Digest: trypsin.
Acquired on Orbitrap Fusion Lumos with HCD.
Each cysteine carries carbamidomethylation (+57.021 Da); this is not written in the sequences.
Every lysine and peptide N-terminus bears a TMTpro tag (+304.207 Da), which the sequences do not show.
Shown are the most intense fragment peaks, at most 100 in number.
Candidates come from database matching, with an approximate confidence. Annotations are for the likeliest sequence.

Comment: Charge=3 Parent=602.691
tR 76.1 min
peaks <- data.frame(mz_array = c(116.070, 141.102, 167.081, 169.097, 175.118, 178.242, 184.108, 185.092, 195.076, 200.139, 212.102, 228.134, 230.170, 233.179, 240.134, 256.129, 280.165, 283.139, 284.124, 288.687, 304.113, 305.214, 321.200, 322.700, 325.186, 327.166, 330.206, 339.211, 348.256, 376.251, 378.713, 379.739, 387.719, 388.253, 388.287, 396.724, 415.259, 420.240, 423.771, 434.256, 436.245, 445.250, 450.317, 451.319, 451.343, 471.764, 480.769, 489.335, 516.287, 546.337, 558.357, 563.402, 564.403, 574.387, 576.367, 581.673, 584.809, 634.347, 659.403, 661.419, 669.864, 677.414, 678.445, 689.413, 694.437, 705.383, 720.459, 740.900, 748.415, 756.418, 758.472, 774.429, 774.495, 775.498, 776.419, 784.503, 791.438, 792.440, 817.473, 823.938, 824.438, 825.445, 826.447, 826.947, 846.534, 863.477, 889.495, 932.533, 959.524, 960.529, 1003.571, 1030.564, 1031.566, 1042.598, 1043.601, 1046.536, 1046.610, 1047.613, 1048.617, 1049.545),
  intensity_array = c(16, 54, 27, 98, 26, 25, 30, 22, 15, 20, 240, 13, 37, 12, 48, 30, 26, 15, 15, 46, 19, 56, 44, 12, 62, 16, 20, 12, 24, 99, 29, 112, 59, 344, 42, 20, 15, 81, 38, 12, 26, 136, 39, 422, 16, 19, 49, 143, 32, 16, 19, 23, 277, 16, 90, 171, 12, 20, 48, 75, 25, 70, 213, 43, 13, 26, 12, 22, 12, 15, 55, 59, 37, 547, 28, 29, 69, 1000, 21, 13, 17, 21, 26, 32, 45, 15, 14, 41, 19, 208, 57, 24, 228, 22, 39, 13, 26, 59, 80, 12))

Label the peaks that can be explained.
451.319 [y1 +K]; 564.403 [y2 +L]; 678.445 [y3 +N]; 775.498 [y4 +P]; 388.253 [y4²⁺]; 846.534 [y5 +A]; 423.771 [y5²⁺]; 376.251 [b1 +A]; 489.335 [b2 +L]; 576.367 [b3 +S]; 677.414 [b4 +T]; 792.440 [b5 +D]; 889.495 [b6 +P]; 960.529 [b7 +A]; 1031.566 [b8 +A]; 661.419 [y3-NH3]; 758.472 [y4-NH3]; 379.739 [y4-NH3²⁺]; 415.259 [y5-NH3²⁺]; 558.357 [b3-H2O]; 659.403 [b4-H2O]; 774.429 [b5-H2O]; 348.256 [a1]; 932.533 [a7]; 1003.571 [a8]; 141.102 [internal-PA-CO]; 169.097 [internal-PA]; 184.108 [internal-PN-CO]; 200.139 [internal-NL-CO]; 212.102 [internal-PN]; 228.134 [internal-NL]; 240.134 [internal-PAA]; 283.139 [internal-APN]; 284.124 [internal-DPA]; 304.113 [internal-STD]; 325.186 [internal-PNL]; 305.214 [tag ion]

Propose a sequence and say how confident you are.
ALSTDPAAPNLK, 0.99

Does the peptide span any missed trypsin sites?
There are none.

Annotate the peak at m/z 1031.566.
m/z: 1031.566 | Ion: b8 | Description: the first 8 residues (ALSTDPAA), charge 1+

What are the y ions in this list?
y1, y2, y3, y4 and y5.

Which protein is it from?
Talin-1 (TLN1, Q9Y490), residues 1321 to 1332.